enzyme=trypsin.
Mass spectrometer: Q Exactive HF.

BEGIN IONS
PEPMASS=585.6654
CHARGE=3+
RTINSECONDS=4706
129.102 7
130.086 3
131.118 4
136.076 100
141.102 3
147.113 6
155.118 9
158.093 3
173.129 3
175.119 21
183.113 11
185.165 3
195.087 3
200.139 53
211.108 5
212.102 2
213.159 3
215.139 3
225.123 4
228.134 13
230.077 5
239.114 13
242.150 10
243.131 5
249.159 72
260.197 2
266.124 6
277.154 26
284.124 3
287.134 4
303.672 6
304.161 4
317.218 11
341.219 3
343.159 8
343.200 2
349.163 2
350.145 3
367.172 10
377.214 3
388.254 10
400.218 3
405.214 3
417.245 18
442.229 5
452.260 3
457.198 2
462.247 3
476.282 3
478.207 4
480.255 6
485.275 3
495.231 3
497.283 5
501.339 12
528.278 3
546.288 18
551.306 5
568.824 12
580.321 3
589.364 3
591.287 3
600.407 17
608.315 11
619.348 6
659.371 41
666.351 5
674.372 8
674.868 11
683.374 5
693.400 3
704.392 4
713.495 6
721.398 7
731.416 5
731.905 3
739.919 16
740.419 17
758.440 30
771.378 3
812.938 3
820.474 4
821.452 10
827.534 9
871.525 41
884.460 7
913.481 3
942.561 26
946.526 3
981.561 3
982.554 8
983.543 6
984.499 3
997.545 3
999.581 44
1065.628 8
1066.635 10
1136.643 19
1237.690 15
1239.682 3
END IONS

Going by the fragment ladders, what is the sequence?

Precursor at m/z 585.6654 and 3+, hence neutral mass 1753.974 Da.

Starting from water plus a proton (19.018), the y series reads from the C-terminus:
y1 175.119: +156.101 = R
y2 304.161: +129.042 = E
y3 417.245: +113.084 = L/I
y4 546.288: +129.043 = E
y5 659.371: +113.083 = L/I
y6 758.440: +99.069 = V
y7 871.525: +113.085 = L/I
y8 999.581: +128.056 = Q
y9 1136.643: +137.062 = H
y10 1237.690: +101.047 = T
From the final y ion to the full peptide (MH+): 517.29 = a gap of unknown composition

The b ions, taken from the N-terminus, build up from a proton (1.007):
b2 277.154: +276.147 = perhaps L/I + Y (order unknown)
b(n) 619.348: +342.194 = perhaps R + W (order unknown)
b(n) 884.460: +265.112 = perhaps H + Q (order unknown)
b(n) 997.545: +113.085 = L/I

Given the precursor mass, the b ion at 277.154 and the y ion at 1237.690 break bonds that are 241.14 apart: perhaps L/I + Q (order unknown)

Reading, N- to C-terminus: [276.147 Da][241.14 Da]THQLVLELER (unresolved stretches are given as masses). L = Leu or Ile.

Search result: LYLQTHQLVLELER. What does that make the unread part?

276.147: LY, 276.147 by calculation
241.14: LQ, 241.143 by calculation
Total: 1753.973 Da calculated, 1753.974 Da from the precursor.

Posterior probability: 99%
Annotation: 136.076 Imm-Y, 158.093 y1-NH3, 175.119 y1, 185.165 LV-CO internal, 213.159 LV internal, 239.114 TH internal, 242.150 LQ internal, 249.159 a2, 266.124 HQ internal, 277.154 b2, 287.134 y2-NH3, 304.161 y2, 341.219 QLV internal, 343.200 LQT internal, 349.163 QTH-H2O internal, 367.172 QTH internal, 400.218 y3-NH3, 405.214 YLQ internal, 417.245 y3, 480.255 LQTH internal, 495.231 QTHQ internal, 528.278 y4-H2O, 546.288 y4, 568.824 y9^2, 619.348 b5, 659.371 y5, 674.372 y11-H2O^2, 674.868 y11-NH3^2, 683.374 y11^2, 739.919 y12^2, 740.419 y12^2+i, 758.440 y6, 812.938 y13-NH3^2, 821.452 y13^2, 871.525 y7, 884.460 b7, 982.554 y8-NH3, 997.545 b8, 999.581 y8, 1136.643 y9, 1237.690 y10